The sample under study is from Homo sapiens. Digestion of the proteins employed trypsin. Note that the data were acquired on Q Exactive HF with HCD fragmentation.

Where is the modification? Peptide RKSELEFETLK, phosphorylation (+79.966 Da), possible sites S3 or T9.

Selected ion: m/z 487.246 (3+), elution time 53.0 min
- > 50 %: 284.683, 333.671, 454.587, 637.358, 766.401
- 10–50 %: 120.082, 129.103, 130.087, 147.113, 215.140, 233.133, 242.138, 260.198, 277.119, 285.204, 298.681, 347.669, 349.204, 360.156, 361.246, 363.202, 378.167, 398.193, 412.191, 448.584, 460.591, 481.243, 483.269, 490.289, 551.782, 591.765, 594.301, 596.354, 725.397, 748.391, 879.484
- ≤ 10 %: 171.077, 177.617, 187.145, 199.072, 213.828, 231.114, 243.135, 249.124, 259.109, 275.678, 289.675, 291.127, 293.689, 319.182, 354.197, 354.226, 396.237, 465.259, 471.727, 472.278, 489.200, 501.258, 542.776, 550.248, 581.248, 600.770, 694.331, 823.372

y4 at 490.289, y5 at 637.358 and y6 at 766.401 can be explained by S3 but not by T9. The modification is placed on S3, which gives RKS[Phospho]ELEFETLK.

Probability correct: 99%
Peak assignments: imm F at 120.082 | y1-H2O at 129.103 | y1-NH3 at 130.087 | y1 at 147.113 | b3-H3PO4++ at 177.617 | int TL-CO at 187.145 | int TL at 215.140 | b4-H3PO4++ at 242.138 | int EL at 243.135 | int EF-CO at 249.124 | int EF-H2O at 259.109 | y2 at 260.198 | int EF at 277.119 | b2 at 285.204 | b4++ at 291.127 | b5-H3PO4++ at 298.681 | y5++ at 319.182 | b5++ at 347.669 | b3-H3PO4 at 354.226 | int FET-H2O at 360.156 | y3 at 361.246 | b6-H3PO4++ at 363.202 | int FET at 378.167 | b6++ at 412.191 | parent-H3PO4+++ at 454.587 | y4-H2O at 472.278 | parent-H2O+++ at 481.243 | b4-H3PO4 at 483.269 | y4 at 490.289 | b8-H3PO4++ at 501.258 | b8++ at 550.248 | b9-H3PO4++ at 551.782 | b4 at 581.248 | b9-H2O++ at 591.765 | b5-H3PO4 at 596.354 | b9++ at 600.770 | y5 at 637.358 | b5 at 694.331 | b6-H3PO4 at 725.397 | y6-H2O at 748.391 | y6 at 766.401 | b6 at 823.372 | y7 at 879.484